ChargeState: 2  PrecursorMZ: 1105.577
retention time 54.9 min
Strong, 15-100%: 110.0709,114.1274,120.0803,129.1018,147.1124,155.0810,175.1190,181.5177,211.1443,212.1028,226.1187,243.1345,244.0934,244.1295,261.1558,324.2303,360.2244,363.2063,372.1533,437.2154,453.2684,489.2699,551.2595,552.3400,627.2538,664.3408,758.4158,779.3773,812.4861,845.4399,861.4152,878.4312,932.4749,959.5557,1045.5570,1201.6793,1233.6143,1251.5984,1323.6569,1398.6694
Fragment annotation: 147.1124: y1 +K | 261.1558: y2 +N | 360.2244: y3 +V | 489.2699: y4 +E | 812.4861: y7 +PLI | 959.5557: y8 +F | 244.1295: b3 +ATA | 861.4152: b8 | 1251.5984: b11 +DKF | 1398.6694: b12 +F | 129.1018: y1-H2O | 155.0810: b2-H2O | 226.1187: b3-H2O | 211.1443: int. PL | 243.1345: int. IE | 244.0934: int. NE | 324.2303: int. PLI | 372.1533: int. NEQ | 453.2684: int. PLIE | 552.3400: int. PLIEV | 120.0803: imm(F)
Rank 1: ATAFNEQVDKFFPLIEVNK
Probability correct: 0.90
Elemental formula: C103H156N24O30
Intensity explained: 56%
Backbone bonds with an ion: 8 of 18
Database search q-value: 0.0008
Protein match: Replication protein A 70 kDa DNA-binding subunit (RPA1, P27694)
Protein positions: 235-253
Neutral mass: 2209.139 Da

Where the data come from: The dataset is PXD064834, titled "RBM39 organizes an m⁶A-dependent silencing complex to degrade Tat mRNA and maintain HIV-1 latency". Taxon: Homo sapiens. Sample conditions: strain: J-Lat 10.6 (latently HIV-1-infected Jurkat); material: cell lysate; extract: RNA pull-down eluate. The proteins had been digested by trypsin. Mass spectrometer: Orbitrap Fusion Lumos. Fragmentation method: HCD.